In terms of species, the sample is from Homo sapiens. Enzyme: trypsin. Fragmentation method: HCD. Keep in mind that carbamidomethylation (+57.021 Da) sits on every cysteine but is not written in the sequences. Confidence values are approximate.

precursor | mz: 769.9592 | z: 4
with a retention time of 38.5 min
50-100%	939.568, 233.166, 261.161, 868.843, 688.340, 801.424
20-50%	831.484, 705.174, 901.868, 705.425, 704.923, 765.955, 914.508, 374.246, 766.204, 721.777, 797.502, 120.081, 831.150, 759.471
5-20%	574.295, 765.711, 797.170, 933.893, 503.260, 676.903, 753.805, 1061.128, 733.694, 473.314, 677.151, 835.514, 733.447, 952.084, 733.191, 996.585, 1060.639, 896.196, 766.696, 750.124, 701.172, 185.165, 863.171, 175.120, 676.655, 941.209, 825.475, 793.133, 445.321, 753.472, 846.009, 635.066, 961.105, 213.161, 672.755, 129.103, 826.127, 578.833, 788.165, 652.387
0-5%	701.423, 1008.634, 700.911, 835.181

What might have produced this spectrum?
#1 FILVLNEKKTKIRSLHNKLLNAAQER	secure, 99%

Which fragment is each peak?
120.081 (immonium F); 175.120 (y1); 185.165 (internal LV-CO); 213.161 (internal LV); 233.166 (a2); 261.161 (b2); 374.246 (b3); 445.321 (a4); 473.314 (b4); 503.260 (y4); 574.295 (y5); 578.833 (y10^2+); 676.655 (y23^4+); 676.903 (y23^4+ isotope); 677.151 (y23^4+ 2nd isotope); 688.340 (y6); 704.923 (y24^4+); 705.174 (y24^4+ isotope); 705.425 (y24^4+ 2nd isotope); 721.777 (b18^3+); 733.191 (y25^4+); 733.447 (y25^4+ isotope); 733.694 (y25^4+ 2nd isotope); 750.124 (y19^3+); 759.471 (b19^3+); 765.711 (precursor-NH3^4+); 765.955 (precursor-NH3^4+ isotope); 766.204 (precursor-NH3^4+ 2nd isotope); 793.133 (y20^3+); 797.170 (b20^3+); 797.502 (b20^3+ isotope); 801.424 (y7); 825.475 (y14^2+); 831.150 (y21^3+); 831.484 (y21^3+ isotope); 835.181 (b21^3+); 835.514 (b21^3+ isotope); 868.843 (y22^3+); 901.868 (y23^3+); 914.508 (y8); 939.568 (y24^3+); 952.084 (b16-H2O^2+); 961.105 (b16^2+); 996.585 (y17^2+); 1060.639 (y18^2+)